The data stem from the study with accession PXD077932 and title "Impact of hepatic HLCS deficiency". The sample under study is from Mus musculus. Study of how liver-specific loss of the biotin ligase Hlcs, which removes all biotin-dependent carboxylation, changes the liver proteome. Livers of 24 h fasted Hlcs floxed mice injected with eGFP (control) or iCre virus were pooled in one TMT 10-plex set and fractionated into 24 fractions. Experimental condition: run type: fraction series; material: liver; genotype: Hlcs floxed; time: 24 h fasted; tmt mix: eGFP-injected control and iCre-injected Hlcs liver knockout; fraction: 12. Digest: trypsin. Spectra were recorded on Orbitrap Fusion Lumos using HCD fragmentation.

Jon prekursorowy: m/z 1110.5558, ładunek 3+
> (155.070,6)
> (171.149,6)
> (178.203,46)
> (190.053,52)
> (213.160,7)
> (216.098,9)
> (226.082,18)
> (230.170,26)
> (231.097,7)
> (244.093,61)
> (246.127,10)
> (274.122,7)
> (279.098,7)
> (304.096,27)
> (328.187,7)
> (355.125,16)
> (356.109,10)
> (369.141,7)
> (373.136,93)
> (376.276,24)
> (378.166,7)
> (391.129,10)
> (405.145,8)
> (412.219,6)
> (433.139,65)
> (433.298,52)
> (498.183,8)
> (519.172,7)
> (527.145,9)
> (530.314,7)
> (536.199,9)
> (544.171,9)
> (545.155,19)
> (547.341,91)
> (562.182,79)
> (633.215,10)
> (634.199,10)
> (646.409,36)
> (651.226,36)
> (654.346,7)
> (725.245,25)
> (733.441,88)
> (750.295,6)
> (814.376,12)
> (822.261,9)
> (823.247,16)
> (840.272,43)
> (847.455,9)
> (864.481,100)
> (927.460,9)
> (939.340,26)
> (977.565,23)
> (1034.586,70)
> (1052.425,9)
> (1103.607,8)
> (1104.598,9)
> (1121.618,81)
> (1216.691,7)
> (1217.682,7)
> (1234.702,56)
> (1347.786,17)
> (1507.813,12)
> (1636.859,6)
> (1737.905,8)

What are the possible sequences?
(+42.01)-M(+15.99)NEEYDVIVLGTGLTEC(+57.02)ILSGIMSVNGK(+229.16)
P(correct): 99%
Also possible: n/a

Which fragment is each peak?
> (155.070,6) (?)
> (171.149,6) (?)
> (178.203,46) (?)
> (190.053,52) (b1)
> (213.160,7) (VI internal)
> (216.098,9) (GTG internal)
> (226.082,18) (NE-H2O internal)
> (230.170,26) (tag ion)
> (231.097,7) (TE internal)
> (244.093,61) (NE internal)
> (246.127,10) (C(+57.02)I-CO internal)
> (274.122,7) (C(+57.02)I internal)
> (279.098,7) (YD internal)
> (304.096,27) (b2)
> (328.187,7) (DVI internal)
> (355.125,16) (NEE-H2O internal)
> (356.109,10) (?)
> (369.141,7) (b3-CH4SO)
> (373.136,93) (NEE internal)
> (376.276,24) (y1)
> (378.166,7) (YDV internal)
> (391.129,10) (TEC(+57.02) internal)
> (405.145,8) (a3)
> (412.219,6) (?)
> (433.139,65) (b3)
> (433.298,52) (y2)
> (498.183,8) (b4-CH4SO)
> (519.172,7) (?)
> (527.145,9) (?)
> (530.314,7) (y3-NH3)
> (536.199,9) (NEEY internal)
> (544.171,9) (b4-H2O)
> (545.155,19) (b4-NH3)
> (547.341,91) (y3)
> (562.182,79) (b4)
> (633.215,10) (?)
> (634.199,10) (?)
> (646.409,36) (y4)
> (651.226,36) (?)
> (654.346,7) (?)
> (725.245,25) (b5)
> (733.441,88) (y5)
> (750.295,6) (?)
> (814.376,12) (?)
> (822.261,9) (b6-H2O)
> (823.247,16) (b6-NH3)
> (840.272,43) (b6)
> (847.455,9) (y6-NH3)
> (864.481,100) (y6)
> (927.460,9) (?)
> (939.340,26) (b7)
> (977.565,23) (y7)
> (1034.586,70) (y8)
> (1052.425,9) (b8)
> (1103.607,8) (y9-H2O)
> (1104.598,9) (y9-NH3)
> (1121.618,81) (y9)
> (1216.691,7) (y10-H2O)
> (1217.682,7) (y10-NH3)
> (1234.702,56) (y10)
> (1347.786,17) (y11)
> (1507.813,12) (y12)
> (1636.859,6) (y13)
> (1737.905,8) (y14)